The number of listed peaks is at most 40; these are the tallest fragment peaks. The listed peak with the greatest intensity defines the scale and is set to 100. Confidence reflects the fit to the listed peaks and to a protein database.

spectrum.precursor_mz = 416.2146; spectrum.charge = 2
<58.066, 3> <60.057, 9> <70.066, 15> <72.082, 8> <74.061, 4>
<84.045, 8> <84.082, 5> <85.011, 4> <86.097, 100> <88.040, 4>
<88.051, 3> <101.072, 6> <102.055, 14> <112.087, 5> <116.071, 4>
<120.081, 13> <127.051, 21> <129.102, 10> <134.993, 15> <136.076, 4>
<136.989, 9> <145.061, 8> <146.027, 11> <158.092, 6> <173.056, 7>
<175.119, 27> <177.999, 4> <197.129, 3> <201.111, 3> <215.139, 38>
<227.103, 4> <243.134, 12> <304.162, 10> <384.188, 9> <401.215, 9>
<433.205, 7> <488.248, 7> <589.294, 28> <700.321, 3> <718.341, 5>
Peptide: LETSPER (99%)
Elemental formula: C34H58N10O14 | Monoisotopic mass: 830.4134 Da | Error: +1.5 ppm | Intensity explained: 65% | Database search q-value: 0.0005 | From protein: Transcription termination factor Rho (rho, I7G6F1) | Protein positions: 408-414 | Residues whose order the peaks leave open: none
Peak labels: 86.097 Imm-L/I, 215.139 a(2)+, 589.294 y(5)+, 175.119 y(1)+, 70.066 Imm-P, 102.055 Imm-E, 243.134 b(2)+, 304.162 y(2)+, 401.215 y(3)+, 384.188 y(3)-NH3+, 84.045 Imm-E-H2O, 488.248 y(4)+, 158.092 y(1)-NH3+, 718.341 y(6)+, 112.087 Imm-R-NH3, 227.103 int. PE, 74.061 Imm-T, 700.321 y(6)-H2O+

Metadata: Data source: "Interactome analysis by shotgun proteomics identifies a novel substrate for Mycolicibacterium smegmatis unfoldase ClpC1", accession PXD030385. Sample origin: Mycolicibacterium smegmatis MC2 155. Conditions of this sample: strain: MC2155; treatment: anti-FLAG co-immunoprecipitation. enzyme=trypsin. The measurements were made on Q Exactive.